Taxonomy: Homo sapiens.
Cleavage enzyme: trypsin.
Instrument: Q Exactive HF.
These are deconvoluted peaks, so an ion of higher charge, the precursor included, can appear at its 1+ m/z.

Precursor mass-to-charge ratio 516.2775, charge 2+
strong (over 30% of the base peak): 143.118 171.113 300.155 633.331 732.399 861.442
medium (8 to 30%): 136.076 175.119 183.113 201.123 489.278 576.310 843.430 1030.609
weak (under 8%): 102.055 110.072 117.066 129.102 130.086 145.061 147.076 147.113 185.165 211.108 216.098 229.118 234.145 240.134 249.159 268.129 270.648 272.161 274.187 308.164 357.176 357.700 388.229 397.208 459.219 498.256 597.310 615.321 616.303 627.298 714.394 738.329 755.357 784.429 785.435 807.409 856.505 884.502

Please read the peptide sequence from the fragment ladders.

With a charge of 2+, the precursor at m/z 516.2775 amounts to 1030.540 Da as a neutral molecule.

y ladder as read from the C-terminus, with water plus a proton (19.018) as the base:
y1 175.119: +156.101 = R
y2 274.187: +99.068 = V
y3 388.229: +114.042 = N
y4 489.278: +101.049 = T
y5 576.310: +87.032 = S
y6 633.331: +57.021 = G
y7 732.399: +99.068 = V
y8 861.442: +129.043 = E
Step from the final y ion to the whole peptide (MH+): 170.11 = a gap that fits A + V, or G + L/I (order open)

Series: b; read from: N-terminus; start: a proton (1.007):
b2 171.113: +170.106 = a gap that fits A + V, or G + L/I (order open)
b3 300.155: +129.042 = E

These singly charged ions give only part of the sequence: {170.106}EVGSTNVR.

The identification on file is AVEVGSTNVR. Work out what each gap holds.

170.106: AV, 170.106 by calculation
Its calculated mass is 1030.541 Da, and the precursor gives 1030.540.

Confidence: 0.99
Peak identities: y6 at 633.33, a2 at 143.12, y8 at 861.44, b2 at 171.11, y7 at 732.40, b3 at 300.16, int(VE-28) at 201.12, y5 at 576.31, y4 at 489.28, y1 at 175.12, y8-18 at 843.43, int(VE) at 229.12, int(VE-18) at 211.11, imm E at 102.06, y3 at 388.23, y7-18 at 714.39, y6-18(2+) at 308.16, y6-18 at 615.32, int(GS-28) at 117.07, y2 at 274.19, int(GS) at 145.06, y6-17 at 616.30, int(TN) at 216.10, y7-18(2+) at 357.70, a3 at 272.16